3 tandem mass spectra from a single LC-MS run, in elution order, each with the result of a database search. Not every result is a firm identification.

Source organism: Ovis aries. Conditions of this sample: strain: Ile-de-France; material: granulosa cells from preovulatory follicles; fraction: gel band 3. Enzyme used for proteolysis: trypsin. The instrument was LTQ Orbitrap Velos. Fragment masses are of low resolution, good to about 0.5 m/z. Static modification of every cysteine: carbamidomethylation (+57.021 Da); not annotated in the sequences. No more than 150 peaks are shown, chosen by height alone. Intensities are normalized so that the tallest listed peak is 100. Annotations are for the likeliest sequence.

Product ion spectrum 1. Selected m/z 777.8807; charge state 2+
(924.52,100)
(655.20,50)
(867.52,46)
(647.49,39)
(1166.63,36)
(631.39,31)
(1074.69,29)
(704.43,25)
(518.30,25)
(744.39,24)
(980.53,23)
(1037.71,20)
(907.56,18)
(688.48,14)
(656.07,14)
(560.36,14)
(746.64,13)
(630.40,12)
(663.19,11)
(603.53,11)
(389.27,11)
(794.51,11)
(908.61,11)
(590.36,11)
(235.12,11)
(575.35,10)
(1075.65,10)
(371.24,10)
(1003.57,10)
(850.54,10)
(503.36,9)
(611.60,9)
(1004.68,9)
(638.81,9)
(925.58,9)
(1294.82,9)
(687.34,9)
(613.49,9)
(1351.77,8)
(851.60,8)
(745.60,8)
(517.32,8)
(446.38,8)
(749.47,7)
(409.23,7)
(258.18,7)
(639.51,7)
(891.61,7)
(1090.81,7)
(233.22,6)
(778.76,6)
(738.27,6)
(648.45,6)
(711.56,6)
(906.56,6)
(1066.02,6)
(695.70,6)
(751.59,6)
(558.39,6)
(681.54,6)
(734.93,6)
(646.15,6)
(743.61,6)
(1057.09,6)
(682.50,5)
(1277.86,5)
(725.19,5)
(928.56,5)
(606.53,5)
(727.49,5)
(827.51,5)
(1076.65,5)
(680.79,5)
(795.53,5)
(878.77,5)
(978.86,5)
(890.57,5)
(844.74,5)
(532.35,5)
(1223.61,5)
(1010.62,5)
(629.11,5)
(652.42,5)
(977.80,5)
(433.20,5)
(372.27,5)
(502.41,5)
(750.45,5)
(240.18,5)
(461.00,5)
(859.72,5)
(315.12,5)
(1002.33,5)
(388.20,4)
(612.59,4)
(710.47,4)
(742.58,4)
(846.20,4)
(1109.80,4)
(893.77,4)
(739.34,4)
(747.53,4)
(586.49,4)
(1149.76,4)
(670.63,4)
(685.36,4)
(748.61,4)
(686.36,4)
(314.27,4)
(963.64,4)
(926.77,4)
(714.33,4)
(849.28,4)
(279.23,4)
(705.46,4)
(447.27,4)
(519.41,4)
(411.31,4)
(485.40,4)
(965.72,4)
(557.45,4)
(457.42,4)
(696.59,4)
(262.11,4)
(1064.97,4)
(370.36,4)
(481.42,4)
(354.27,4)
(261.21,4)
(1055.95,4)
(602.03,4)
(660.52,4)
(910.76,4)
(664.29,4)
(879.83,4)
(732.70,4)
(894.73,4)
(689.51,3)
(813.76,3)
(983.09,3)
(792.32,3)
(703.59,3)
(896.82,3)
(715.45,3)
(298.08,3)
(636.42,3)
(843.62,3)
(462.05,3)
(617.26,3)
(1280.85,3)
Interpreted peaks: none made
Leading candidate: no reliable match
Neutral mass: 1553.747 Da

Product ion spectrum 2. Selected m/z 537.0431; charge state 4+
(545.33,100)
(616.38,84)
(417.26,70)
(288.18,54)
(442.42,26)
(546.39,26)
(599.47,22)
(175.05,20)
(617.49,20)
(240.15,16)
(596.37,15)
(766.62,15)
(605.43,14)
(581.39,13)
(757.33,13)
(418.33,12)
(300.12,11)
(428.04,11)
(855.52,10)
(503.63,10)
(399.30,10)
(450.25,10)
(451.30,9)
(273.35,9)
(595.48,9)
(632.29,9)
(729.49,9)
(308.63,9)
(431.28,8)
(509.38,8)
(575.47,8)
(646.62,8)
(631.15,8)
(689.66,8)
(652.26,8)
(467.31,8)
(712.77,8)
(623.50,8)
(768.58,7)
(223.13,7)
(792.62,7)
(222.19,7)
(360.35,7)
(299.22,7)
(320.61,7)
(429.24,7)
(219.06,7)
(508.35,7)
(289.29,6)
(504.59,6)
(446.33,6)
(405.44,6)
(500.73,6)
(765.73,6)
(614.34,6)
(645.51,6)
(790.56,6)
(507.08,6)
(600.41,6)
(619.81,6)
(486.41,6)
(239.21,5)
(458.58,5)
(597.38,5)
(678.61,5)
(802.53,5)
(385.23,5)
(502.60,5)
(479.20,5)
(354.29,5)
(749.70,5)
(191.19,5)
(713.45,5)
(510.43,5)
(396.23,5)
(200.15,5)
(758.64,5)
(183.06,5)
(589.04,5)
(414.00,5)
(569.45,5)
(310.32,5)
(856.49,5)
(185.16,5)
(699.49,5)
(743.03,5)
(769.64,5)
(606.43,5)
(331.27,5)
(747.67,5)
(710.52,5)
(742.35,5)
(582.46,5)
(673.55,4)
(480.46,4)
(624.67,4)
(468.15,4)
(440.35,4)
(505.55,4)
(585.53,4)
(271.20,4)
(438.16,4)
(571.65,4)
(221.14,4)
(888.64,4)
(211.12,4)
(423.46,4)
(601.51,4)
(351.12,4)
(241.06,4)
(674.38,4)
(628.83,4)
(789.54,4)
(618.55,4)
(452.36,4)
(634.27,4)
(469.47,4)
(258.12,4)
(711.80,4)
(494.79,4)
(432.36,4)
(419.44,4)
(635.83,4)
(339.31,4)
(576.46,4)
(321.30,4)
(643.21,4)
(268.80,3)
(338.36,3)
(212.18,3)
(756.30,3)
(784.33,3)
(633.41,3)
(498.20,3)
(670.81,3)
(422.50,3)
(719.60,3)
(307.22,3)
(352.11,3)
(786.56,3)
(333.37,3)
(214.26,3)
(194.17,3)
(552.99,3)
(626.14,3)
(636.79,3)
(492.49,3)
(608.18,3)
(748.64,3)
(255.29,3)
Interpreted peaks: none made
Leading candidate: unidentified
Neutral mass: 2144.143 Da

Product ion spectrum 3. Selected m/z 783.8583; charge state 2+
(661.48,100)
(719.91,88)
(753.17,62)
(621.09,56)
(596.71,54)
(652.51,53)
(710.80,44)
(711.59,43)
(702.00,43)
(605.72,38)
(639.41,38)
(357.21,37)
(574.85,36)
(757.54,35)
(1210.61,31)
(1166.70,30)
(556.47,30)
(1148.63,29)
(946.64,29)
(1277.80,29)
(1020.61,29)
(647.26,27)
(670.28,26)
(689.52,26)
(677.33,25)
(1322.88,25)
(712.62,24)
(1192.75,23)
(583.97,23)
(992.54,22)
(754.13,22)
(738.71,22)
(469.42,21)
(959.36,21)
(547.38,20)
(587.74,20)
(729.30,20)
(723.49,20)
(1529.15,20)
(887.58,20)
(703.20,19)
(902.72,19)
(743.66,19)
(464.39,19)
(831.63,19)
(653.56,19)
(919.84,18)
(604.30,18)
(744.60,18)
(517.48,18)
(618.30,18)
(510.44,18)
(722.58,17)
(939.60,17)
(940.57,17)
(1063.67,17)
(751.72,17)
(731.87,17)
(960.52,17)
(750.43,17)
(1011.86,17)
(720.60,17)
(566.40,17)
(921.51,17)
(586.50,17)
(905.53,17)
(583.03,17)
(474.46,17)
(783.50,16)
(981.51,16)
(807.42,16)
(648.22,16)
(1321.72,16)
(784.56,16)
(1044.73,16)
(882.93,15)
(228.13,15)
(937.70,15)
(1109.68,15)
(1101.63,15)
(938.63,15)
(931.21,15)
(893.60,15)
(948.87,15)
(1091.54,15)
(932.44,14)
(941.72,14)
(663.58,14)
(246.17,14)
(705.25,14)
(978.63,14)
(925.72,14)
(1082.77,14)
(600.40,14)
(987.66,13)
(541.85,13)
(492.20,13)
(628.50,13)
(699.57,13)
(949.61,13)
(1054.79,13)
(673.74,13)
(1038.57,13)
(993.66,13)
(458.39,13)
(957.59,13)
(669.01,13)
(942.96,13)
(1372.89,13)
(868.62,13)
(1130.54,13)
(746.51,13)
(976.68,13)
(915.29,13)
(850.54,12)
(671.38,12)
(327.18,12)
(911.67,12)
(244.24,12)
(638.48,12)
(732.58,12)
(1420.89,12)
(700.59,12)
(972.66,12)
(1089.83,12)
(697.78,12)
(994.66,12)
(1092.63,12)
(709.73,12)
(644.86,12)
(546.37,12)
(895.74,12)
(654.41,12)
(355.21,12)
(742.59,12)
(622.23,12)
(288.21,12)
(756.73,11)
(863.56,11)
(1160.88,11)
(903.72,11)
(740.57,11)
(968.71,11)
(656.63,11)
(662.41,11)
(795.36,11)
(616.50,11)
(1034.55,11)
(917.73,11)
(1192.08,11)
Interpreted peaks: 246.17 y2 | 547.38 y5 | 618.30 y6 | 689.52 y7 | 946.64 y9 | 228.13 b2 | 492.20 b4 | 621.09 b5 | 807.42 b6 | 949.61 b8 | 1020.61 b9 | 1091.54 b10 | 1192.75 b11 | 604.30 b5-NH3 | 464.39 a4 | 1321.72 b12 or y12-H2O | 622.23 b5 13C | 1092.63 b10 13C
Leading candidate: NLEPEWAAAATEVK and a calcium ion in place of two protons (+37.947 Da), position not fixed by the fragments
Confidence in the match: 90%
Neutral mass: 1565.702 Da